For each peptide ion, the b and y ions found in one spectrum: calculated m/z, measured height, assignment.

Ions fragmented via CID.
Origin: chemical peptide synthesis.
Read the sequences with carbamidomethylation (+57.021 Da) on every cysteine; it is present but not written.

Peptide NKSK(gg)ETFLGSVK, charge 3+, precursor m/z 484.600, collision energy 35
949.4738 | 10 "b(7)"; 880.4775 | 190 "y(8)"; 802.4053 | 60 "b(6)"; 751.4349 | 400 "y(7)"; 701.3577 | 180 "b(5)"; 669.3748 | 410 "y(11)^2"; 653.3435 | 60 "b(11)^2"; 650.3872 | 480 "y(6)"; 605.3273 | 410 "y(10)^2"; 603.8093 | 100 "b(10)^2";
572.3151 | 120 "b(4)"; 561.8113 | 160 "y(9)^2"; 560.2933 | 110 "b(9)^2"; 531.7825 | 939 "b(8)^2"; 503.3188 | 829 "y(5)"; 475.2405 | 839 "b(7)^2"; 440.7424 | 350 "y(8)^2"; 401.7063 | 360 "b(6)^2"; 390.2347 | 999 "y(4)"; 376.2211 | 220 "y(7)^2";
351.1825 | 230 "b(5)^2"; 333.2133 | 70 "y(3)"; 330.1772 | 80 "b(3)"; 325.6972 | 110 "y(6)^2"; 286.6612 | 120 "b(4)^2"; 252.1630 | 50 "y(5)^2"; 246.1812 | 40 "y(2)"; 243.1452 | 190 "b(2)"; 147.1128 | 30 "y(1)"

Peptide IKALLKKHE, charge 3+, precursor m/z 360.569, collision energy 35
795.5815 | 20 "b(7)"; 667.4865 | 20 "b(6)"; 654.3933 | 20 "y(5)"; 541.3093 | 40 "y(4)"; 539.3915 | 20 "b(5)"; 483.8084 | 529 "y(8)^2"; 466.8238 | 310 "b(8)^2"; 426.3075 | 80 "b(4)"; 419.7609 | 999 "y(7)^2"; 413.2143 | 70 "y(3)";
398.2944 | 150 "b(7)^2"; 384.2423 | 20 "y(6)^2"; 334.2469 | 20 "b(6)^2"; 327.7003 | 70 "y(5)^2"; 313.2234 | 30 "b(3)"; 285.1194 | 130 "y(2)"; 271.1583 | 20 "y(4)^2"; 270.1994 | 40 "b(5)^2"; 242.1863 | 70 "b(2)"; 157.1153 | 10 "b(3)^2";
148.0604 | 120 "y(1)"

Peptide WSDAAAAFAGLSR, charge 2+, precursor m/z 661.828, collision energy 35
1148.5371 | 40 "b(12)"; 1136.5695 | 70 "y(12)"; 1061.5051 | 100 "b(11)"; 1049.5375 | 310 "y(11)"; 948.4210 | 50 "b(10)"; 934.5105 | 150 "y(10)"; 891.3995 | 240 "b(9)"; 863.4734 | 500 "y(9)"; 820.3624 | 200 "b(8)"; 792.4363 | 999 "y(8)";
721.3992 | 849 "y(7)"; 673.2940 | 190 "b(7)"; 650.3621 | 529 "y(6)"; 602.2569 | 230 "b(6)"; 531.2198 | 270 "b(5)"; 503.2936 | 500 "y(5)"; 460.1827 | 110 "b(4)"; 432.2565 | 509 "y(4)"; 432.2403 | 10 "y(9)^2"; 389.1456 | 100 "b(3)";
375.2350 | 80 "y(3)"; 274.1186 | 90 "b(2)"; 262.1510 | 90 "y(2)"

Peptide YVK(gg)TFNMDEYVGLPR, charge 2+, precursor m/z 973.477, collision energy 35
1771.8359 | 20 "b(14)"; 1683.8159 | 40 "y(13)"; 1674.7832 | 250 "b(13)"; 1561.6991 | 40 "b(12)"; 1504.6777 | 280 "b(11)"; 1441.6780 | 739 "y(12)"; 1405.6093 | 80 "b(10)"; 1340.6304 | 350 "y(11)"; 1242.5459 | 100 "b(9)"; 1193.5619 | 360 "y(10)";
1113.5033 | 70 "b(8)"; 1079.5190 | 270 "y(9)"; 998.4764 | 180 "b(7)"; 948.4785 | 250 "y(8)"; 891.9458 | 100 "y(14)^2"; 886.4216 | 80 "b(14)^2"; 867.4359 | 100 "b(6)"; 842.4116 | 999 "y(13)^2"; 837.8953 | 100 "b(13)^2"; 833.4516 | 509 "y(7)";
781.3532 | 10 "b(12)^2"; 753.3930 | 170 "b(5)"; 704.4090 | 200 "y(6)"; 703.3083 | 20 "b(10)^2"; 670.8188 | 20 "y(11)^2"; 621.7766 | 20 "b(9)^2"; 606.3246 | 90 "b(4)"; 597.2846 | 20 "y(10)^2"; 557.2553 | 20 "b(8)^2"; 541.3456 | 190 "y(5)";
540.2631 | 20 "y(9)^2"; 505.2769 | 320 "b(3)"; 474.7429 | 40 "y(8)^2"; 442.2773 | 420 "y(4)"; 417.2294 | 30 "y(7)^2"; 385.2558 | 60 "y(3)"; 272.1717 | 20 "y(2)"

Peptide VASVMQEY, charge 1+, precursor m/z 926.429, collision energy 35
827.3604 | 10 "y(7)"; 756.3232 | 230 "y(6)"; 745.3549 | 999 "b(7)"; 669.2913 | 110 "y(5)"; 616.3123 | 320 "b(6)"; 570.2228 | 370 "y(4)"; 488.2537 | 190 "b(5)"; 439.1823 | 190 "y(3)"; 357.2133 | 70 "b(4)"; 311.1237 | 30 "y(2)"

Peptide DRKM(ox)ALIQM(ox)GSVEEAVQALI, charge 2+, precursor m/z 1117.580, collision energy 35
1790.8776 | 82 "b(16)"; 1691.8091 | 41 "b(15)"; 1620.7720 | 41 "b(14)"; 1503.7723 | 41 "y(14)"; 1491.7294 | 61 "b(13)"; 1390.6882 | 41 "y(13)"; 1362.6868 | 41 "b(12)"; 1263.6184 | 61 "b(11)"; 1262.6296 | 20 "y(12)"; 1060.0662 | 469 "y(19)^2";
1052.0322 | 999 "b(19)^2"; 995.4902 | 612 "b(18)^2"; 982.0156 | 41 "y(18)^2"; 972.5295 | 143 "b(8)"; 971.5408 | 41 "y(9)"; 959.9717 | 285 "b(17)^2"; 895.9424 | 143 "b(16)^2"; 872.4724 | 469 "y(8)"; 846.4082 | 82 "b(15)^2"; 844.4709 | 265 "b(7)";
746.3683 | 20 "b(13)^2"; 743.4298 | 61 "y(7)"; 731.3868 | 102 "b(6)"; 618.3028 | 41 "b(5)"; 614.3872 | 41 "y(6)"; 547.2657 | 61 "b(4)"; 543.3501 | 20 "y(5)"; 444.2816 | 41 "y(4)"; 400.2303 | 41 "b(3)"

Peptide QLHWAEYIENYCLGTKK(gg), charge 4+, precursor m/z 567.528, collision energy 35
1041.5153 | 40 "b(8)"; 983.4979 | 10 "y(7)"; 928.4312 | 180 "b(7)"; 889.4037 | 10 "b(14)^2"; 860.8931 | 20 "b(13)^2"; 851.9089 | 20 "y(13)^2"; 820.4346 | 150 "y(6)"; 816.3903 | 70 "y(12)^2"; 804.3510 | 110 "b(12)^2"; 765.3679 | 90 "b(6)";
751.8690 | 190 "y(11)^2"; 724.3357 | 210 "b(11)^2"; 713.6824 | 220 "y(16)^3"; 675.9877 | 100 "y(15)^3"; 670.3373 | 310 "y(10)^2"; 669.6525 | 20 "b(16)^3"; 660.4039 | 410 "y(5)"; 642.8040 | 450 "b(10)^2"; 636.3253 | 40 "b(5)"; 630.3015 | 40 "y(14)^3";
613.7953 | 519 "y(9)^2"; 585.7825 | 150 "b(9)^2"; 549.2740 | 959 "y(8)^2"; 547.3198 | 999 "y(4)"; 544.5960 | 140 "y(12)^3"; 521.2612 | 320 "b(8)^2"; 501.5818 | 140 "y(11)^3"; 492.2526 | 220 "y(7)^2"; 490.2984 | 160 "y(3)"; 464.7192 | 220 "b(7)^2";
447.2273 | 150 "y(10)^3"; 410.7209 | 240 "y(6)^2"; 409.5327 | 50 "y(9)^3"; 389.2507 | 60 "y(2)"; 383.1876 | 50 "b(6)^2"; 379.2088 | 20 "b(3)"; 366.5185 | 20 "y(8)^3"; 330.7056 | 70 "y(5)^2"; 318.6663 | 20 "b(5)^2"; 274.1635 | 60 "y(4)^2";
261.1557 | 80 "y(1)"; 245.6528 | 20 "y(3)^2"; 242.1499 | 10 "b(2)"; 183.1115 | 10 "y(4)^3"

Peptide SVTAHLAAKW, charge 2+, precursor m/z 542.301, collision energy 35
897.4941 | 583 "y(8)"; 879.5047 | 739 "b(9)"; 796.4464 | 166 "y(7)"; 751.4097 | 999 "b(8)"; 725.4093 | 333 "y(6)"; 680.3726 | 448 "b(7)"; 609.3355 | 281 "b(6)"; 588.3504 | 281 "y(5)"; 498.7849 | 135 "y(9)^2"; 496.2514 | 270 "b(5)";
475.2664 | 312 "y(4)"; 449.2507 | 884 "y(8)^2"; 440.2560 | 395 "b(9)^2"; 404.2292 | 250 "y(3)"; 398.7269 | 114 "y(7)^2"; 376.2085 | 31 "b(8)^2"; 363.2083 | 208 "y(6)^2"; 359.1925 | 31 "b(4)"; 340.6899 | 135 "b(7)^2"; 333.1921 | 260 "y(2)";
294.6788 | 21 "y(5)^2"; 288.1554 | 83 "b(3)"; 248.6293 | 42 "b(5)^2"; 205.0972 | 354 "y(1)"; 187.1077 | 187 "b(2)"

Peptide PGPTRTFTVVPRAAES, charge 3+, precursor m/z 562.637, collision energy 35
1056.5836 | 31 "b(10)"; 957.5153 | 143 "b(9)"; 929.5051 | 51 "y(9)"; 858.4468 | 61 "b(8)"; 828.4574 | 92 "y(8)"; 794.9257 | 764 "y(15)^2"; 790.9308 | 560 "b(15)^2"; 766.4150 | 469 "y(14)^2"; 757.3992 | 122 "b(7)"; 729.3890 | 255 "y(7)";
726.4095 | 92 "b(14)^2"; 717.8886 | 51 "y(13)^2"; 690.8909 | 31 "b(13)^2"; 667.3647 | 51 "y(12)^2"; 655.3724 | 20 "b(12)^2"; 630.3206 | 999 "y(6)"; 610.3307 | 41 "b(6)"; 589.3142 | 20 "y(11)^2"; 577.3218 | 10 "b(11)^2"; 538.7904 | 71 "y(10)^2";
533.2678 | 51 "y(5)"; 528.7955 | 418 "b(10)^2"; 509.2831 | 92 "b(5)"; 479.2613 | 581 "b(9)^2"; 465.2562 | 153 "y(9)^2"; 429.7271 | 316 "b(8)^2"; 379.2032 | 61 "b(7)^2"; 365.1981 | 102 "y(7)^2"; 315.6639 | 51 "y(6)^2"; 306.1296 | 20 "y(3)";
255.1452 | 10 "b(5)^2"

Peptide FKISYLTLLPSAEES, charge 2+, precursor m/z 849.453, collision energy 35
1463.8145 | 44 "b(13)"; 1334.7719 | 33 "b(12)"; 1222.6201 | 33 "y(11)"; 1176.7028 | 22 "b(10)"; 1079.6499 | 966 "b(9)"; 1059.5569 | 66 "y(10)"; 966.5659 | 307 "b(8)"; 946.4728 | 121 "y(9)"; 796.9321 | 132 "b(14)^2"; 752.4341 | 165 "b(6)";
732.3410 | 428 "y(7)"; 639.3501 | 55 "b(5)"; 632.3710 | 11 "b(11)^2"; 619.2570 | 999 "y(6)"; 476.2867 | 33 "b(4)"; 389.2547 | 11 "b(3)"

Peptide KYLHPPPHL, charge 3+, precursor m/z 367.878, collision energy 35
560.3191 | 160 "y(5)"; 542.3085 | 200 "b(4)"; 487.2664 | 250 "y(8)^2"; 485.7665 | 150 "b(8)^2"; 463.2664 | 180 "y(4)"; 417.2371 | 20 "b(7)^2"; 405.2496 | 40 "b(3)"; 349.1927 | 40 "y(6)^2"; 280.6632 | 999 "y(5)^2"; 271.6579 | 80 "b(4)^2";
269.1608 | 10 "y(2)"; 132.1019 | 50 "y(1)"

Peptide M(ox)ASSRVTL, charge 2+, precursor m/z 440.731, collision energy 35
749.3610 | 160 "b(7)"; 733.4203 | 90 "y(7)"; 662.3832 | 739 "y(6)"; 648.3134 | 350 "b(6)"; 575.3511 | 290 "y(5)"; 549.2449 | 60 "b(5)"; 488.3191 | 40 "y(4)"; 393.1439 | 20 "b(4)"; 375.1842 | 999 "b(7)^2"; 367.2138 | 30 "y(7)^2";
332.2180 | 30 "y(3)"; 331.6952 | 30 "y(6)^2"; 324.6603 | 50 "b(6)^2"; 306.1118 | 80 "b(3)"; 288.1792 | 20 "y(5)^2"; 233.1496 | 240 "y(2)"; 219.0798 | 430 "b(2)"; 132.1019 | 40 "y(1)"